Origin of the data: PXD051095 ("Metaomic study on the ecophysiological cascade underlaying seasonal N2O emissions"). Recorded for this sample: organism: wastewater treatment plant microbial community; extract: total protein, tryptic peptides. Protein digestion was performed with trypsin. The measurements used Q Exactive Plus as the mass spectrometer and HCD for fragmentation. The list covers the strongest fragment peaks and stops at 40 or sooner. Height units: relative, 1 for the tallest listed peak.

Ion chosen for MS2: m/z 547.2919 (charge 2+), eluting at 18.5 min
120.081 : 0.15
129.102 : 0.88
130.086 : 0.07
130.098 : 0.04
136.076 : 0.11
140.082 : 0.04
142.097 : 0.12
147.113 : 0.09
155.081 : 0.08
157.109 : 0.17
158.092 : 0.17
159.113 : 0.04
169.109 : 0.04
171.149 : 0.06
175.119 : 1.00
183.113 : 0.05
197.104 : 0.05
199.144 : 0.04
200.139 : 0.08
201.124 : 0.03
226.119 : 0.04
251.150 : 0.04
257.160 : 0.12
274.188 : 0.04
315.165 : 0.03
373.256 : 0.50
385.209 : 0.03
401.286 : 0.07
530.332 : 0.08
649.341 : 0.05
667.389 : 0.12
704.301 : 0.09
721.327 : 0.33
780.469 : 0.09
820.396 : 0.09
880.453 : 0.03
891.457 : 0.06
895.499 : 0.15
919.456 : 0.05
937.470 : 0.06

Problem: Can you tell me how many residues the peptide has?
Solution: Number of residues: 10.

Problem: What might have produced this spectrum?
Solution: RGYSAADVVR
Estimated confidence: very high
Competing matches: nothing close

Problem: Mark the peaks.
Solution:
175.119  y1
274.188  y2
373.256  y3
880.453  y8
937.470  y9
721.327  b7
820.396  b8
919.456  b9
157.109  y1-H2O
158.092  y1-NH3
257.160  y2-NH3
197.104  b2-NH3
704.301  b7-NH3
171.149  internal-VV-CO
199.144  internal-VV
385.209  internal-ADVV
136.076  immonium Y